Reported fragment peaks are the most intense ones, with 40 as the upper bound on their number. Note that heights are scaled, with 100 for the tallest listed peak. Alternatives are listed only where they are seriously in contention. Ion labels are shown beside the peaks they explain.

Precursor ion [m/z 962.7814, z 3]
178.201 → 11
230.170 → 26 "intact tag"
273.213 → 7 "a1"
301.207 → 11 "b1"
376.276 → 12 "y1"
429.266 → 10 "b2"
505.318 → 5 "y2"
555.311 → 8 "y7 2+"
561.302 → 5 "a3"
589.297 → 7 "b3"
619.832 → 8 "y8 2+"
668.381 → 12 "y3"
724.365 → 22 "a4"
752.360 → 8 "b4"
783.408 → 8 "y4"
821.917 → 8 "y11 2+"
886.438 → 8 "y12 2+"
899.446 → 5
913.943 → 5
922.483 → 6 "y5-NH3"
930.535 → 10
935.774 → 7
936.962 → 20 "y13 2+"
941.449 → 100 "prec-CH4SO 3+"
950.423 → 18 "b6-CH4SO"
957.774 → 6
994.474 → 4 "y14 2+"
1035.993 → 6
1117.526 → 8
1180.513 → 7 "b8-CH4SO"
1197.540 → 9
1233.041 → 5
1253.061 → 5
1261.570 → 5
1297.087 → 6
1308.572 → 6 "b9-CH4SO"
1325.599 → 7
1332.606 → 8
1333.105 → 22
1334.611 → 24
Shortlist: {"(tmt)-AQC(cam)YM(ox)DTEQFEEAVRDYEK(tmt)": 0.99}
Share of listed intensity explained: 69% | Bonds covered: 14 of 18 | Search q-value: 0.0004 | Taxon: Mus musculus | Neutral mass: 2885.322 Da | Order not shown by the fragments: Q9-E11, A13-R15

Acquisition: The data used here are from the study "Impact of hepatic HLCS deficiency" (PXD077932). The biological source of the sample is Mus musculus. Sample details: run type: fraction series; material: liver; genotype: Hlcs floxed; time: 24 h fasted; tmt mix: eGFP-injected control and iCre-injected Hlcs liver knockout; fraction: 21. Proteins were digested with trypsin. MS instrument: Orbitrap Fusion Lumos | fragmentation: HCD.